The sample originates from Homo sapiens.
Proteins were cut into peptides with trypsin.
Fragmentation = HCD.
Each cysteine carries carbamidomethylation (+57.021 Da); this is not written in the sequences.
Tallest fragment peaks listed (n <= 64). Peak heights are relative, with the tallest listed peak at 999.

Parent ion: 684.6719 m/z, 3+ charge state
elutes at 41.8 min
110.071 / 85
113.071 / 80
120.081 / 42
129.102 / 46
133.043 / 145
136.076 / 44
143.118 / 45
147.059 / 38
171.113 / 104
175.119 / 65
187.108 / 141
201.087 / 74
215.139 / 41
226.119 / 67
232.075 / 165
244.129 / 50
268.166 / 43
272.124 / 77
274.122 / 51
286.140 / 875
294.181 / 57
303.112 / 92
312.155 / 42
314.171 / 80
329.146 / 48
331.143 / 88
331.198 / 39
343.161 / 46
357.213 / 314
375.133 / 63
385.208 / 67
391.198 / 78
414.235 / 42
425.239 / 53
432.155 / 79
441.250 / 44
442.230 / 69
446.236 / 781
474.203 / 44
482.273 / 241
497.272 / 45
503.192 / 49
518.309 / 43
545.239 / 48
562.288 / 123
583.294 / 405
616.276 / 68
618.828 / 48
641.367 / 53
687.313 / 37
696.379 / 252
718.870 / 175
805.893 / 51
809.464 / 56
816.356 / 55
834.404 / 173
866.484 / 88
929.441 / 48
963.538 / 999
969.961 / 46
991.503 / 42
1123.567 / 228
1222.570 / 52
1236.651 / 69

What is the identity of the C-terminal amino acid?
It is arginine (R).

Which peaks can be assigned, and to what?
* 175.119 = y(1) +R
* 446.236 = y(4) +PSS
* 583.294 = y(5) +H
* 696.379 = y(6) +L
* 809.464 = y(7) +L
* 866.484 = y(8) +G
* 963.538 = y(9) +P
* 482.273 = y(9) 2+
* 1123.567 = y(10) +C
* 562.288 = y(10) 2+
* 1236.651 = y(11) +L
* 618.828 = y(11) 2+
* 718.870 = y(13) 2+ +AE
* 329.146 = b(3) +(carb)-LGD
* 616.276 = b(6) +VGM
* 687.313 = b(7) +A
* 816.356 = b(8) +E
* 929.441 = b(9) +L
* 129.102 = a(1)
* 143.118 = GL-CO internal
* 171.113 = GL internal
* 201.087 = AE internal
* 268.166 = PGL internal
* 272.124 = GDV internal
* 274.122 = LC internal
* 314.171 = AEL internal
* 474.203 = AELC internal
* 518.309 = PGLLH internal
* 110.071 = imm(H)
* 133.043 = imm(C(cam))

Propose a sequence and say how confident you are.
(carb)-LGDVGMAELCPGLLHPSSR - confident, 99%

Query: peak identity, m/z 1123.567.
m/z 1123.567 represents y(10), namely the last 10 residues (CPGLLHPSSR), charge 1+.

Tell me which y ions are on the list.
y1, y4, y5, y6, y7, y8, y9, y10, y11 and y13.

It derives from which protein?
Ribonuclease inhibitor (RNH1, P13489), residues 239 to 257.

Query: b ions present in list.
b3, b6, b7, b8 and b9.